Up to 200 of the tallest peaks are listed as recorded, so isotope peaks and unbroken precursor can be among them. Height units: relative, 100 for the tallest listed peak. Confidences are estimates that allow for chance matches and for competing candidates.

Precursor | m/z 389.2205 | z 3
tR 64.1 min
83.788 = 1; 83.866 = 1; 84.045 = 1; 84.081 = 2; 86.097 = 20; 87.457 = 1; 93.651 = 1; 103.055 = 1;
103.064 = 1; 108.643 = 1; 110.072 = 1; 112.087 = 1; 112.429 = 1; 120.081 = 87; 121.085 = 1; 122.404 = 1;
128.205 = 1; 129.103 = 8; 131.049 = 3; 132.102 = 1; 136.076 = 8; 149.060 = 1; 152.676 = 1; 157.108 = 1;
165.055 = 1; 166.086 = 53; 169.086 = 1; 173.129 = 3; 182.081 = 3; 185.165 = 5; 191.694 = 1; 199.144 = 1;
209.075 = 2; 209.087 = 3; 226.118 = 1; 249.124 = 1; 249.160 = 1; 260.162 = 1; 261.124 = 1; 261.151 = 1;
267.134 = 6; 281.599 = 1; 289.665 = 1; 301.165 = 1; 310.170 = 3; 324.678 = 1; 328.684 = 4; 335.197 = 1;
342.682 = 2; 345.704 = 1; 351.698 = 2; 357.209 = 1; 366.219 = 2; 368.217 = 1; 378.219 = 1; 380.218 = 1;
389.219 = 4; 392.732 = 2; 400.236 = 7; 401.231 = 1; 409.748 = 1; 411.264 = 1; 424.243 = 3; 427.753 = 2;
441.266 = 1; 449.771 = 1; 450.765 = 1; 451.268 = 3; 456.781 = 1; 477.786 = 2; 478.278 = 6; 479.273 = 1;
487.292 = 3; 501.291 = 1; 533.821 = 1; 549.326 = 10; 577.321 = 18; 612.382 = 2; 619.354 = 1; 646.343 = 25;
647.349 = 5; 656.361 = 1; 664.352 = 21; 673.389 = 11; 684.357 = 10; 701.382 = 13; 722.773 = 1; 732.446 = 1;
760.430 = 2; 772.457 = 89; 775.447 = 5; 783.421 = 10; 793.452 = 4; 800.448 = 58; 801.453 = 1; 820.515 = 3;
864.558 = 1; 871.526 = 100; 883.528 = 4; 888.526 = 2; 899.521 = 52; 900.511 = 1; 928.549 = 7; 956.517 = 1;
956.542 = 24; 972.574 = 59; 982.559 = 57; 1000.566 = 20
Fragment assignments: y1 +F (166.086); y2 +T (267.134); b3 +RQR (441.266); b5 +PY (701.382); b6 +V (800.448); b7 +V (899.521); b8 +T (1000.566); y2-18 (249.124); b3-17 (424.243); b4-17(2+) (261.151); b5-17 (684.357); b5-17(2+) (342.682); b6-17 (783.421); b8-18 (982.559); a5 (673.389); a6 (772.457); a7 (871.526); a8 (972.574); precursor(3+) (389.219); int. VV (199.144); int. PY (261.124); Q-17 immonium (84.045); R-17 immonium (112.087); F immonium (120.081); Y immonium (136.076); F immonium isotope (121.085); b6 isotope (801.453)
Peptide: RQRPYVVTF
Certainty: very high
Formula: C54H84N16O13 | Theoretical neutral mass: 1164.6404 Da | Precursor error: -0.6 ppm | Share of listed intensity explained: 72% | Cleavages seen: 5 of 8 | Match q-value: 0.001 | Protein: Signal recognition particle receptor subunit alpha (SRPRA, P08240) | Residues: 415-423 | Taxon: Homo sapiens | Measured neutral mass: 1164.640 Da | Residues the ladder does not order: R1-R3, P4-Y5

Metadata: The material is from Homo sapiens. The sample: material: ovarian tumor tissue; clinical group: high-grade serous ovarian carcinoma; extract: MHC class I immunoprecipitated peptides (W6/32). No protease step here; the peptides were measured undigested. MS/MS acquired on Q Exactive HF.